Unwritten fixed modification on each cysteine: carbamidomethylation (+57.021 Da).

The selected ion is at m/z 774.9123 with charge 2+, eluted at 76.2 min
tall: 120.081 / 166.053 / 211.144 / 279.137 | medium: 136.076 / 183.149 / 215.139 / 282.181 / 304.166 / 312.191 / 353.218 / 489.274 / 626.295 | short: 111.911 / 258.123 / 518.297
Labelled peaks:
120.081	imm F
166.053	y1
183.149	int(IP-CO)
211.144	int(IP)
215.139	y2-CH4SO
279.137	y2
304.166	b3
312.191	int(PIT)
489.274	y4
Rank 1: VGFIPITCATPIIM[+15.9949]
Confidence in the match: highly likely, 90%
Alternative assignments: none
Chemical formula: C71H117N15O19S2
Calculated monoisotopic mass: 1547.8092 Da
Precursor mass error: +0.6 ppm
Explained intensity: 81%
Bond coverage: 4 of 13
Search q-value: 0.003
Measured neutral mass: 1547.810 Da
Order not shown by the fragments: V1-F3, I4-T10, P11-I12

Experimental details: Taxonomy: Synechococcus elongatus PCC 7942 = FACHB-805. The sample: strain: PCC 7942; material: isolated thylakoid membranes; genotype: wild type; medium: BG11; treatment: growth light (40 µmol photons m-2 s-1); time: 14 days. Protease used: trypsin. Instrument: Q Exactive.